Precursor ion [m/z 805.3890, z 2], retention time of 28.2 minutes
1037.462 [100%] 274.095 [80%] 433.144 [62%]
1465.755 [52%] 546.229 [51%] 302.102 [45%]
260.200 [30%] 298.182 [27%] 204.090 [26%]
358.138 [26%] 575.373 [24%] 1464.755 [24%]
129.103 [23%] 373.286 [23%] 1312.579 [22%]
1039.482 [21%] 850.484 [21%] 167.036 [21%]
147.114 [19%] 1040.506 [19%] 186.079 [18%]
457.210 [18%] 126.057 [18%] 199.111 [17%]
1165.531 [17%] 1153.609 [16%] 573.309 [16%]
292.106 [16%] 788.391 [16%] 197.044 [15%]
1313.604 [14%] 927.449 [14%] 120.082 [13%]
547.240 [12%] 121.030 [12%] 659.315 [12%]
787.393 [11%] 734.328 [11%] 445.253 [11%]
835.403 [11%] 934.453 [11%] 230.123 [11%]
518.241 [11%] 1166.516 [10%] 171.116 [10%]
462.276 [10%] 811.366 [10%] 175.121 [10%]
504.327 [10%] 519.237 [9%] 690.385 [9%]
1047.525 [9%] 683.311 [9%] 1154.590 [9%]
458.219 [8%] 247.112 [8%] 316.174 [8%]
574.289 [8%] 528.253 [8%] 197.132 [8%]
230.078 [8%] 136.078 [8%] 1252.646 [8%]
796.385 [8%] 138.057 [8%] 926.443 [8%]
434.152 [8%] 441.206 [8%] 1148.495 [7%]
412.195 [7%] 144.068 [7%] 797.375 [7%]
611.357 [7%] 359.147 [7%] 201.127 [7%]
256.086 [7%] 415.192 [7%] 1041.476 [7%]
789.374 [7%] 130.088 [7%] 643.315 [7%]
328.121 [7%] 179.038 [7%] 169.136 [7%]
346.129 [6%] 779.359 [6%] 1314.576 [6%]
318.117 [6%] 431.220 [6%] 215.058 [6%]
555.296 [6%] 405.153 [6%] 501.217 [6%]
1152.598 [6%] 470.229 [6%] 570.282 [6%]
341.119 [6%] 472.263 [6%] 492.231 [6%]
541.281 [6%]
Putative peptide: TPVFQPEGAGAC[Carbamidomethyl]YGR, 0.99
Monoisotopic mass: 1608.7355 Da
Precursor mass error: +17.4 ppm
Intensity explained: 21%
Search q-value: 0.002
Protein: Arylsulfatase L (ARSL, P51690)
Observed mass: 1608.763 Da
Cleavage: one end was not made by the enzyme
Residues whose order the peaks leave open: T1-P2, P6-E7, G8-A9, G10-G14
Assigned peaks: 120.082 [immonium F] | 136.078 [immonium Y] | 171.116 [a2] | 175.121 [y1] | 199.111 [b2] | 298.182 [b3] | 445.253 [b4] | 519.237 [y10(2+)] | 555.296 [b5-H2O] | 573.309 [b5] | 683.311 [y6] | 796.385 [parent-H2O(2+)] | 811.366 [y8] | 927.449 [b9] | 1037.462 [y10] | 1148.495 [y11-NH3] | 1165.531 [y11] | 1312.579 [y12]

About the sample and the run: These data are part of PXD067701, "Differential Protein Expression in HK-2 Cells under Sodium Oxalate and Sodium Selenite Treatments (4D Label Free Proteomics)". Sample source (organism): Homo sapiens. Conditions of this sample: strain: HK-2; material: cells; treatment: sodium oxalate. Peptides were generated by digestion with trypsin. Fragmentation: HCD; instrument: Q Exactive.